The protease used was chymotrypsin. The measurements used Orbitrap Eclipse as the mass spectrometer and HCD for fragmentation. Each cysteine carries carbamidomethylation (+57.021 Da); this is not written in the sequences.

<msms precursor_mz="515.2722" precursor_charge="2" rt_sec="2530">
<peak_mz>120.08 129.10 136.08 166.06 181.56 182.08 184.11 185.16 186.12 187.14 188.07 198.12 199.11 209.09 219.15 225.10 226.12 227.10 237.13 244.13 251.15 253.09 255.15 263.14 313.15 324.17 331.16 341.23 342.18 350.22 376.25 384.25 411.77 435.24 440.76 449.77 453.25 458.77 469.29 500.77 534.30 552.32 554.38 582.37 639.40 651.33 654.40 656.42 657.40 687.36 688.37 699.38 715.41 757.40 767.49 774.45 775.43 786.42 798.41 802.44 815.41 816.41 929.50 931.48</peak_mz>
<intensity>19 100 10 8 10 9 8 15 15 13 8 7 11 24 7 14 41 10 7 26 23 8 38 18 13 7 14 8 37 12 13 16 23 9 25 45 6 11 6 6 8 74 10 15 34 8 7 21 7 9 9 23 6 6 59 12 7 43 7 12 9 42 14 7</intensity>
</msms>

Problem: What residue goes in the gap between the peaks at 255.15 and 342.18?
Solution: They sit 87.03 apart, and that matches serine (S) (residue mass 87.03).

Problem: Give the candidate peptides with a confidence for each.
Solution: DKSFPISHV (0.99)

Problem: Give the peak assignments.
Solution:
y5 552.32
y7 786.42
b2-H2O 226.12
y2 255.15
y3 342.18
b2 244.13
y6 699.38
F immonium 120.08
b3 331.16
b3-H2O 313.15
b2-NH3 227.10
b6 688.37
int PISH 435.24
y5-H2O 534.30
y3-H2O 324.17
y2-H2O 237.13
b7-H2O 757.40

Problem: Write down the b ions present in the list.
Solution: b2, b3 and b6.

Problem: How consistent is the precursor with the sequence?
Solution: Referenced to the computed m/z of 515.2718, the error is +0.7 ppm.